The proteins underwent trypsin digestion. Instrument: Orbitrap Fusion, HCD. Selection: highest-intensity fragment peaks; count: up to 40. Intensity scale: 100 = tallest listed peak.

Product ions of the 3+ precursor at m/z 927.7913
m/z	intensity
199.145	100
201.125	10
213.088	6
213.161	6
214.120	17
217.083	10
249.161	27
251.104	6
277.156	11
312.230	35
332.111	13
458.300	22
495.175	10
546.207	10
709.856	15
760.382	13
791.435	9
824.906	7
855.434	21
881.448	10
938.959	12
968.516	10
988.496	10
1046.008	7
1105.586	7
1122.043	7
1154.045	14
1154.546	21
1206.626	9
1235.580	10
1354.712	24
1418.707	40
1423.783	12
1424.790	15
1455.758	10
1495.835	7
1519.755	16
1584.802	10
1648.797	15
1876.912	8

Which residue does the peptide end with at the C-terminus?
That is lysine (K).

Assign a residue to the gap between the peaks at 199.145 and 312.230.
Between the peaks lies a gap of 113.085, matching leucine or isoleucine (L/I), for which the residue mass is 113.084.

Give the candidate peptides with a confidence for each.
#1 VVLYSEDVDIETPDTHISYM(ox)PTIK [99%]

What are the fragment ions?
199.145 is b2, 201.125 is internal-IS, 213.088 is internal-PD, 213.161 is internal-VL, 217.083 is internal-SE, 249.161 is internal-LY-CO, 251.104 is internal-YS, 277.156 is internal-LY, 312.230 is b3, 332.111 is internal-SED, 458.300 is y4, 495.175 is internal-YSED, 709.856 is y12++, 760.382 is y13++, 791.435 is y7-CH4SO, 824.906 is y14++, 855.434 is y7, 881.448 is y15++, 938.959 is y16++, 968.516 is y8, 988.496 is y17++, 1046.008 is y18++, 1105.586 is y9, 1122.043 is y20-CH4SO++, 1154.045 is y20++, 1154.546 is y20++ iso1, 1206.626 is y10, 1235.580 is y21++, 1354.712 is y12-CH4SO, 1418.707 is y12, 1455.758 is y13-CH4SO, 1519.755 is y13, 1584.802 is y14-CH4SO, 1648.797 is y14, 1876.912 is y16

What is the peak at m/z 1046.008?
The m/z 1046.008 peak is y18++, meaning the last 18 residues (DVDIETPDTHISYMPTIK), charge 2+.